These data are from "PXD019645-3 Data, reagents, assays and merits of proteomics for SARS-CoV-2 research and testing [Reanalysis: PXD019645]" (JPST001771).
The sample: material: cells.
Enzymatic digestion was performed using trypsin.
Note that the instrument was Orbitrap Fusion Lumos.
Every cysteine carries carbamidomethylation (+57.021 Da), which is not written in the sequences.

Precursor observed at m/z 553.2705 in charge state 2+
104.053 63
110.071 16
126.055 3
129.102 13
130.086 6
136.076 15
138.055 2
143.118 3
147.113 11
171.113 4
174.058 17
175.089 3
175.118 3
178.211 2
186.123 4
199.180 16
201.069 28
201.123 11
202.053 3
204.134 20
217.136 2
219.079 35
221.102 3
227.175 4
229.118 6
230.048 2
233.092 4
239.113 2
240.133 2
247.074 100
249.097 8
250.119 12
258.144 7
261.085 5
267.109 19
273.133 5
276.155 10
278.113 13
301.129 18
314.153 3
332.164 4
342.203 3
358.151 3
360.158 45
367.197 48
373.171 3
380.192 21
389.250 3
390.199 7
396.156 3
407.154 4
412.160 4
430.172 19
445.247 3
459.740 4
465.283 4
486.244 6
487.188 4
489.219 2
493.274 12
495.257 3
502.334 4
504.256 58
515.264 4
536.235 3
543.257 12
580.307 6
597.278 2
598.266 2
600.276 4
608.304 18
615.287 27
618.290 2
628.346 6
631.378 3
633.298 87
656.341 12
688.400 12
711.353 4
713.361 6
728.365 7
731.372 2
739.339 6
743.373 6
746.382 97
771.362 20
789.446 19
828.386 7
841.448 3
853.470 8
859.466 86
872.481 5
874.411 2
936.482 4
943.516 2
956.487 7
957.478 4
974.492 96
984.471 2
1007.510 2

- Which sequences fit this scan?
  MDLIEHYGK, near certain

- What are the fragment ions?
  104.05: immonium M; 110.07: immonium H; 129.10: y1-18; 130.09: y1-17; 136.08: immonium Y; 147.11: y1; 186.12: y2-18; 199.18: int. LI-28; 201.12: int. DL-28; 204.13: y2; 219.08: a2; 227.18: int. LI; 229.12: int. DL; 239.11: int. EH-28; 247.07: b2; 249.10: int. EH-18; 267.11: int. EH; 273.13: int. HY-28; 301.13: int. HY; 332.16: a3; 342.20: int. DLI; 358.15: int. HYG; 360.16: b3; 367.20: y3; 380.19: int. IEH; 412.16: int. EHY-18; 430.17: int. EHY; 486.24: y4-18; 493.27: int. LIEH; 504.26: y4; 543.26: int. IEHY; 615.29: y5-18; 633.30: y5; 711.35: a6; 728.37: y6-18; 739.34: b6; 746.38: y6; 841.45: y7-18; 859.47: y7; 956.49: y8-18; 974.49: y8

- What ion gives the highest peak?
  m/z 247.074, ion b2, the first 2 residues (MD), charge 1+.